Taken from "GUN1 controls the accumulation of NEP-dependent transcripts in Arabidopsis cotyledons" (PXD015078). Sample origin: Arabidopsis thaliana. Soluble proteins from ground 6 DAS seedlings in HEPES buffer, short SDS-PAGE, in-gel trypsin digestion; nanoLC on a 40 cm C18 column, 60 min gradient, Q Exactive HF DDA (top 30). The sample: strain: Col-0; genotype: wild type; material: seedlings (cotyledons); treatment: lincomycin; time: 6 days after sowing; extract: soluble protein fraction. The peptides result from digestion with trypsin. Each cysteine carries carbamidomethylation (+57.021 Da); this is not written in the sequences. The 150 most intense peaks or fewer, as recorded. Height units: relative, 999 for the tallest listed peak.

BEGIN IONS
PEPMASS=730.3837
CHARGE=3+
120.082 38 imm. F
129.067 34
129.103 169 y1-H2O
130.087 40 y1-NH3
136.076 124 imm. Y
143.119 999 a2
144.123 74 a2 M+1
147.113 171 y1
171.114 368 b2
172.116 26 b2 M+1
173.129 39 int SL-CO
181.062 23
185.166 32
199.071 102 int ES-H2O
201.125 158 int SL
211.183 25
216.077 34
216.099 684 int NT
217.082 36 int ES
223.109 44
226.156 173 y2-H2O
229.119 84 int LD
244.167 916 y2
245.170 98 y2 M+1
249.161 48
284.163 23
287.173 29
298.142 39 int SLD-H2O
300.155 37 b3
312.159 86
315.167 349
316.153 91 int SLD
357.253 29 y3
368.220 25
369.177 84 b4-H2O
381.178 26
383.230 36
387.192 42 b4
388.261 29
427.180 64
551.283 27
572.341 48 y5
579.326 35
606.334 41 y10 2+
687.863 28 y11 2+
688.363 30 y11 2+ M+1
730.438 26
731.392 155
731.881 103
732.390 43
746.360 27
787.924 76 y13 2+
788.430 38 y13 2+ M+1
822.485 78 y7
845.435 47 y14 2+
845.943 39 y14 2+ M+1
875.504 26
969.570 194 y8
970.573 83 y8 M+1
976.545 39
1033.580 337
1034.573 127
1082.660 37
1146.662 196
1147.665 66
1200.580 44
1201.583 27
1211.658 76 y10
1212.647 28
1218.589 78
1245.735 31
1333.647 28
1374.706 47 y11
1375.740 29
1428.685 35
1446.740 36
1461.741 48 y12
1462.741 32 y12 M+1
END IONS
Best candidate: GIESLDLSYNQFHLNTIPK
Confidence in the match: 99%
Other candidates: none
Mods: none; Mass error: +5.9 ppm; Explained intensity: 69%; Bonds covered: 14 of 18; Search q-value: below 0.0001